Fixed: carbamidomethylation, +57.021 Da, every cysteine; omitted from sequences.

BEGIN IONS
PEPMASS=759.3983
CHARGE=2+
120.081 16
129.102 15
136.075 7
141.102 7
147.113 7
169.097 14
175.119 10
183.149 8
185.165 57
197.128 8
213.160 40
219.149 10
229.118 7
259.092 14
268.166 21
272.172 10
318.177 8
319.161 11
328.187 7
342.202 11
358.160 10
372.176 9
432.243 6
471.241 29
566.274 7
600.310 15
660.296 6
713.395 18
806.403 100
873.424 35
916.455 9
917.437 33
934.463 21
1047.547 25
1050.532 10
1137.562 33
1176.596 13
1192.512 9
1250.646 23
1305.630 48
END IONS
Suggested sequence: LVEGSNISDKRDGK
ID confidence: 90%
PTMs: none; Elemental formula: C62H108N20O24; Backbone bonds with an ion: 4 of 13; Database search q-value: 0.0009; Protein match: Protein IQ-DOMAIN 32-like (LOC104248857, A0A1U7YK53)
Peaks accounted for: 129.102 is y1-H2O, 147.113 is y1, 185.165 is a2, 213.160 is b2, 319.161 is y3, 342.202 is b3, 1176.596 is y11, 1305.630 is y12

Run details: Sample origin: Nicotiana benthamiana. Sample conditions: material: leaf nuclear fractions and isolated Cajal bodies; extract: fluorescence-activated sorted nuclei and particles, crosslink reversed; method: label-free, Orbitrap Exploris 480, top20 HCD; pooled peak list. The protease used was trypsin. Fragments with a clear isotope pattern were recalculated as singly charged ions.